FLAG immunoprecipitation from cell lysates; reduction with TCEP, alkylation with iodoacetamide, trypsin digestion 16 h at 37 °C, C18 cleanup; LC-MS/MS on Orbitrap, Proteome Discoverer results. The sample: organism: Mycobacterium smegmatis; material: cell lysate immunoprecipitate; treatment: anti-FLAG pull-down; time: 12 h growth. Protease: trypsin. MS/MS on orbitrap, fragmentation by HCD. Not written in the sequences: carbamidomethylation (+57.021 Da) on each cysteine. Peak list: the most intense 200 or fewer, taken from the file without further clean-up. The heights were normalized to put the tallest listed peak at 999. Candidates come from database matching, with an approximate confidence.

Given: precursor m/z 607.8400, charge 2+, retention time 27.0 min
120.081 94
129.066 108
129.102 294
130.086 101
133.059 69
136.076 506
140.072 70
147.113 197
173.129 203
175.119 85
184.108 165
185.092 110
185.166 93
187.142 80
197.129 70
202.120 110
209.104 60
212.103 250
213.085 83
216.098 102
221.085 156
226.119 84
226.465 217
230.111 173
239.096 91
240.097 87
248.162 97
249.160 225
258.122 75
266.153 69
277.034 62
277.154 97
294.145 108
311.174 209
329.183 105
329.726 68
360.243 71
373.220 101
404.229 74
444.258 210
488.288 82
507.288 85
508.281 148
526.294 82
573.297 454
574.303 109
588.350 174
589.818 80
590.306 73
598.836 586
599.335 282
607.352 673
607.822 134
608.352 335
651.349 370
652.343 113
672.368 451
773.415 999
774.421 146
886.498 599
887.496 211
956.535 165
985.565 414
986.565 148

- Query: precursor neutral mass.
  With 1.00728 as the proton mass, (m/z − 1.00728) × 2 = 1213.665 Da.

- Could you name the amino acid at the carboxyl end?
  R, arginine.

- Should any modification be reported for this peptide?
  None.

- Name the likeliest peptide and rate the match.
  1. QTVLTVEAPTR - 99%

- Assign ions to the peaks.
  y1 at 175.119, y3 at 373.220, y4 at 444.258, y5 at 573.297, y6 at 672.368, y7 at 773.415, y8 at 886.498, y9 at 985.565, b2 at 230.111, b3 at 329.183, b2-H2O at 212.103, b2-NH3 at 213.085, b3-H2O at 311.174, b5-NH3 at 526.294, a2 at 202.120, precursor-H2O²⁺ at 598.836, y5+i at 574.303, precursor-H2O²⁺+i at 599.335, y7+i at 774.421, y8+i at 887.496, y9+i at 986.565